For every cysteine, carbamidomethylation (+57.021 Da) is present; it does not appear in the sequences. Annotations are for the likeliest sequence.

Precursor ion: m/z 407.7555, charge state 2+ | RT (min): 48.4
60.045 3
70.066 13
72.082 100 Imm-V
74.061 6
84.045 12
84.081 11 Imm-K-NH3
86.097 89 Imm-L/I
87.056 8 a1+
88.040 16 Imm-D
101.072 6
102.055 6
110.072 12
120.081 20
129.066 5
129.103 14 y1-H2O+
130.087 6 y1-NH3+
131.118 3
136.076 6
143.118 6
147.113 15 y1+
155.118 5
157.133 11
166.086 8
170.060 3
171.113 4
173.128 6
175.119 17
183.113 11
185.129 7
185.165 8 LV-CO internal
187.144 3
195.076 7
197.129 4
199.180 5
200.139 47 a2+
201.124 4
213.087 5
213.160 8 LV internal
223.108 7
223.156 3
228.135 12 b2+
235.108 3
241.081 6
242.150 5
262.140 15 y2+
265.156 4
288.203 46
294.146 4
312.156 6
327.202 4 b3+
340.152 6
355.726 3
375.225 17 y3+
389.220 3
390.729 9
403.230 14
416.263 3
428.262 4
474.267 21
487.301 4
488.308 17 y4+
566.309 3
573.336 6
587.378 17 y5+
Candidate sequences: {"NLVILDK": "near certain, 99%"}
Modified residues: none
Theoretical neutral mass: 813.4960 Da
Mass error: +0.5 ppm
Intensity explained: 53%
Protein: Alanine--tRNA ligase (GL50803_0096460, A8BWP7)
Protein positions: 565-571
Species: Giardia intestinalis
Observed mass: 813.496 Da
Order not shown by the fragments: N1-L2

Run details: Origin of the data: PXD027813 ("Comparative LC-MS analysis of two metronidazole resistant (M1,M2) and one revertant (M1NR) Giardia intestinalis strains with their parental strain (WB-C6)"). Sample origin: Giardia lamblia ATCC 50803. Digestion: trypsin. Instrument and fragmentation method: Q Exactive Plus, HCD.